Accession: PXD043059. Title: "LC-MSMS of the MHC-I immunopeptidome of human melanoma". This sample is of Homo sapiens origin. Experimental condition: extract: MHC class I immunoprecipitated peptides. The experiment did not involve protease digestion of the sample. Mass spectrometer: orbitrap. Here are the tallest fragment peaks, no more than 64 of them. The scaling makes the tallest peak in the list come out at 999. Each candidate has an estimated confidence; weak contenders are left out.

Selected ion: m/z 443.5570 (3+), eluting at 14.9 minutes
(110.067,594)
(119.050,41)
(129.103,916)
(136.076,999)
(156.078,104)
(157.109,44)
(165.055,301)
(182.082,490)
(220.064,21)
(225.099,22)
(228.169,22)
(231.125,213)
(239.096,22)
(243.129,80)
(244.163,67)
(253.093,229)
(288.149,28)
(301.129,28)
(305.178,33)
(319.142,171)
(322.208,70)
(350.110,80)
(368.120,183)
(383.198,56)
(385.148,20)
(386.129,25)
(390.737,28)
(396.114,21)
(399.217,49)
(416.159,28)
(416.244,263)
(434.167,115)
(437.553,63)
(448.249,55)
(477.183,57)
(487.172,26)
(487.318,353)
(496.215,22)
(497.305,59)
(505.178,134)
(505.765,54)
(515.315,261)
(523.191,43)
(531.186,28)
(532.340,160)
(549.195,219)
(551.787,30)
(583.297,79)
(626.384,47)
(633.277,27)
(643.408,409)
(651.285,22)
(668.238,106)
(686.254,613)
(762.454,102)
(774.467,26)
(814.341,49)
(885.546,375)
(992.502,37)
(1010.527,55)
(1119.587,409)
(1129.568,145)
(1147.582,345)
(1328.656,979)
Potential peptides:
  RMKVKHDDHY, probability 0.99
Modified residues: none
Theoretical neutral mass: 1327.6455 Da
Error: +2.7 ppm
Share of listed intensity explained: 68%
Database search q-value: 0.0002
Protein: Transcriptional regulator Kaiso (ZBTB33, Q86T24)
Taxon: Homo sapiens
Ion assignments:
  182.082 y1
  319.142 y2
  434.167 y3
  549.195 y4
  686.254 y5
  814.341 y6
  288.149 b2
  416.244 b3
  515.315 b4
  643.408 b5
  322.208 b5²⁺
  390.737 b6²⁺
  448.249 b7²⁺
  1010.527 b8
  505.765 b8²⁺
  1147.582 b9
  301.129 y2-H2O
  416.159 y3-H2O
  531.186 y4-H2O
  668.238 y5-H2O
  399.217 b3-NH3
  497.305 b4-H2O
  626.384 b5-NH3
  762.454 b6-H2O
  992.502 b8-H2O
  1129.568 b9-H2O
  487.318 a4
  1119.587 a9
  437.553 prec-H2O³⁺
  1328.656 prec
  225.099 internal-HD-CO
  228.169 internal-KV
  253.093 internal-HD
  368.120 internal-HDD
  496.215 internal-KHDD
  505.178 internal-HDDH
  136.076 immonium Y